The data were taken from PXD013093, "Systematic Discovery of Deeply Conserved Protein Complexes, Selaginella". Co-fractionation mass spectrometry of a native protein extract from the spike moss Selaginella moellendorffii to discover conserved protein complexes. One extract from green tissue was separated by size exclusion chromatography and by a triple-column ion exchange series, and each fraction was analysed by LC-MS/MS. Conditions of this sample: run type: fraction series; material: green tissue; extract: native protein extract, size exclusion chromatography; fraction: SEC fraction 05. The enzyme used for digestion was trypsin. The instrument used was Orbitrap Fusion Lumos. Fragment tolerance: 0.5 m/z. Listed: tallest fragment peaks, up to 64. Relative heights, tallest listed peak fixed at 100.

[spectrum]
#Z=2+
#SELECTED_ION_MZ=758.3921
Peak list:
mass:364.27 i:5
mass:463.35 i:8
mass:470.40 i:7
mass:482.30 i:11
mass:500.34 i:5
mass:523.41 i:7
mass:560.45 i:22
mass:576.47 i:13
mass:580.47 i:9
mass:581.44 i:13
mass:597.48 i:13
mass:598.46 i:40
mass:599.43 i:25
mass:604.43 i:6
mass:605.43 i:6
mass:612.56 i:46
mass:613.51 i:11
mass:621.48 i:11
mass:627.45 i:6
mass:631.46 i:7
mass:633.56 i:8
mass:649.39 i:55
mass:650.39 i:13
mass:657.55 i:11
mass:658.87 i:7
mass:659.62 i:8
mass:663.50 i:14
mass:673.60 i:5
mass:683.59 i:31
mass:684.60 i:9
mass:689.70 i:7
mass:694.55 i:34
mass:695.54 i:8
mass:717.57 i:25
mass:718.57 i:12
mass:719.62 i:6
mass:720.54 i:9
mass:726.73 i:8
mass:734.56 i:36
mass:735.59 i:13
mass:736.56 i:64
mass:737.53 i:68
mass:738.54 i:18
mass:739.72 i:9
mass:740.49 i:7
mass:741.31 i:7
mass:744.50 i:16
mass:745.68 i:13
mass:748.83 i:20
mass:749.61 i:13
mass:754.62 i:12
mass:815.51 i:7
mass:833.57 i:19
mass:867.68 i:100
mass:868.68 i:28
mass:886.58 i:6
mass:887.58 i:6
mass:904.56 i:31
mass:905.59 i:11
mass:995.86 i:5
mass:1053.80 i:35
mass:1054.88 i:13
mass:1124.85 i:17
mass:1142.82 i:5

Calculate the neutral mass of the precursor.
The m/z less the proton mass (1.00728), all multiplied by 2, is 1514.770 Da.

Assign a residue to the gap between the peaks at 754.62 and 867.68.
The residue matching the gap of 113.06 is leucine or isoleucine (L/I), residue mass 113.08.

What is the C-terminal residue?
It is arginine (R).

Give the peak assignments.
560.45 is y5 | 657.55 is y6 | 754.62 is y7 | 867.68 is y8 | 1053.80 is y9 | 1124.85 is y10 | 627.45 is y11²⁺ | 463.35 is b4 | 649.39 is b5 | 1142.82 is b9 | 631.46 is b5-H2O | 744.50 is b6-H2O | 364.27 is a3 | 621.48 is a5 | 650.39 is b5 13C | 868.68 is y8 13C | 1054.88 is y9 13C

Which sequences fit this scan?
VYEAWLPPWAAGR
Estimated confidence: high, 95%
Other contenders: none

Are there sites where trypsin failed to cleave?
It has none.